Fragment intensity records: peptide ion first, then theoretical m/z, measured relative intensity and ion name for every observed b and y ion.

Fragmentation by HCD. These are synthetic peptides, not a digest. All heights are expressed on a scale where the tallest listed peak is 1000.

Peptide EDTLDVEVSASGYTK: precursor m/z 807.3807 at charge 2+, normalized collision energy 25
147.113|30 y1
245.077|90 b2
248.160|80 y2
346.124|270 b3
411.224|50 y3
459.209|60 b4
468.245|100 y4
555.277|130 y5
574.235|180 b5
626.314|160 y6
673.304|140 b6
685.346|30 y13 2+
713.346|570 y7
802.346|120 b7
812.415|460 y8
901.415|50 b8
941.457|1000 y9
988.447|20 b9
1040.526|460 y10
1146.516|10 b11
1155.553|810 y11
1268.637|180 y12
1369.685|60 y13

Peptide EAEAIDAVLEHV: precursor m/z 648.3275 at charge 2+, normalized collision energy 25
201.087|310 b2
255.145|150 y2
330.130|200 b3
384.188|100 y3
401.167|250 b4
448.248|30 y8 2+
483.766|20 y9 2+
497.272|360 y4
514.251|120 b5
548.288|50 y10 2+
583.806|20 y11 2+
589.788|20 b11 2+
596.340|180 y5
629.278|30 b6
667.377|220 y6
700.315|30 b7
782.404|1000 y7
799.383|30 b8
895.488|390 y8
966.525|240 y9
1095.568|120 y10

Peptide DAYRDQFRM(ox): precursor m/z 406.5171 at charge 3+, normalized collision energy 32
166.053|487 y1
187.071|243 b2
322.154|324 y2
434.708|297 y6 2+
469.223|297 y3
506.236|135 b4
516.240|1000 y7 2+
551.759|189 y8 2+
597.281|81 y4
621.263|27 b5
712.308|108 y5
868.409|81 y6

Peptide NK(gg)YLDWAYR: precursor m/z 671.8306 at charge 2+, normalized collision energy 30
175.119|90 y1
338.182|100 y2
357.188|340 b2
409.219|130 y3
520.251|150 b3
595.299|320 y4
614.809|210 y8 2+
633.336|40 b4
710.326|350 y5
748.362|30 b5
823.410|460 y6
934.442|20 b6
986.473|1000 y7